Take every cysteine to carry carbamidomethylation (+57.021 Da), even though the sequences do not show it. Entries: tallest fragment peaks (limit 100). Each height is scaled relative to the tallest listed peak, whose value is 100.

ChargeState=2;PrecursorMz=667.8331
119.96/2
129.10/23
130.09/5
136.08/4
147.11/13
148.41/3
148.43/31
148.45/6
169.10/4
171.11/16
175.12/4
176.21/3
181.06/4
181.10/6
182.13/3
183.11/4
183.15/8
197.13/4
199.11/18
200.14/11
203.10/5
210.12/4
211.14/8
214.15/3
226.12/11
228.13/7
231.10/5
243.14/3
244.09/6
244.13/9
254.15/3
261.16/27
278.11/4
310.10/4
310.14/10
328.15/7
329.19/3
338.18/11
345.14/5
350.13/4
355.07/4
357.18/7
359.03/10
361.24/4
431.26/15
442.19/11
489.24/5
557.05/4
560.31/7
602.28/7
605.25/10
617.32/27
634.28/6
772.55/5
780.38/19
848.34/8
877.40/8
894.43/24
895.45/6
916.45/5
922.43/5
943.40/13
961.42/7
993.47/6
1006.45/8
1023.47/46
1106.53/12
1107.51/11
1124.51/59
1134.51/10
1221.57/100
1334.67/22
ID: LPTENLTSMSNK
Probability correct: 0.99
Modifications: none; Chemical formula: C55H95N15O21S; Intensity explained: 61%; Bonds covered: 7 of 11; Protein: Uncharacterized protein (g.16530, A0A1B6GDV8); Position in protein: 43-54; Precursor neutral mass: 1333.652 Da; Residues whose order the peaks leave open: L6-S10
Fragment assignments:
129.10  y1-H2O
130.09  y1-NH3
147.11  y1
171.11  internal PT-CO
181.10  internal PT-H2O
183.15  a2
199.11  internal PT
200.14  internal NL-CO
203.10  internal TE-CO
211.14  b2
228.13  internal NL
231.10  internal TE
244.09  internal EN
244.13  y2-NH3
261.16  y2
310.14  internal PTE-H2O
328.15  internal PTE
345.14  internal TEN
357.18  internal ENL
442.19  internal PTEN
602.28  y11-H2O 2+
780.38  y7
877.40  y8-NH3
894.43  y8
1006.45  y9-NH3
1023.47  y9
1107.51  y10-NH3
1124.51  y10
1221.57  y11

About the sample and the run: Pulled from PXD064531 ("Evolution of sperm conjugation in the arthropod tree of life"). Digestion of the proteins employed trypsin. Instrument for these spectra: Orbitrap Fusion Lumos.